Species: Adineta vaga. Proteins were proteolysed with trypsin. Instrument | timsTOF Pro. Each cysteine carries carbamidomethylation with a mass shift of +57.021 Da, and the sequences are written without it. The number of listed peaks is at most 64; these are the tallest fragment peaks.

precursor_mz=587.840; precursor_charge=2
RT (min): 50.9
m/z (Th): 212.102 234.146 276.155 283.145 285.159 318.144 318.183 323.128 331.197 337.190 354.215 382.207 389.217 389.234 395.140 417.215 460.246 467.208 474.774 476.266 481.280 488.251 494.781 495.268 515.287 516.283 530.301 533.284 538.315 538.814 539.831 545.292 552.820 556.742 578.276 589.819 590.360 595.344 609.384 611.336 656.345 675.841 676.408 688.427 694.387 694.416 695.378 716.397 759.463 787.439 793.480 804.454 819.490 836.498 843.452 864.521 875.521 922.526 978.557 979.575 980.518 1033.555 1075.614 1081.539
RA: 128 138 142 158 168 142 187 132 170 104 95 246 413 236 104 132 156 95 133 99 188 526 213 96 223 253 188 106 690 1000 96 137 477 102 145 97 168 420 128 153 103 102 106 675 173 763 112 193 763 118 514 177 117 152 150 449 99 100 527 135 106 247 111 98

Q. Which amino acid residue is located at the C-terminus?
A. Lysine, i.e. K.

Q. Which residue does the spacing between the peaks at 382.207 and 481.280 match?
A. The spacing comes out at 99.073. That corresponds to valine (V), residue mass 99.068.

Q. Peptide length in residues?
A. 11 residues in total.

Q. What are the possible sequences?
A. VPNAVVFTISK
How sure: 0.90

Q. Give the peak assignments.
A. 234.146 (y2) | 354.215 (a4) | 382.207 (b4) | 481.280 (b5) | 538.315 (y10++) | 595.344 (y5) | 676.408 (y6-H2O) | 694.416 (y6) | 793.480 (y7) | 864.521 (y8) | 978.557 (y9) | 1075.614 (y10)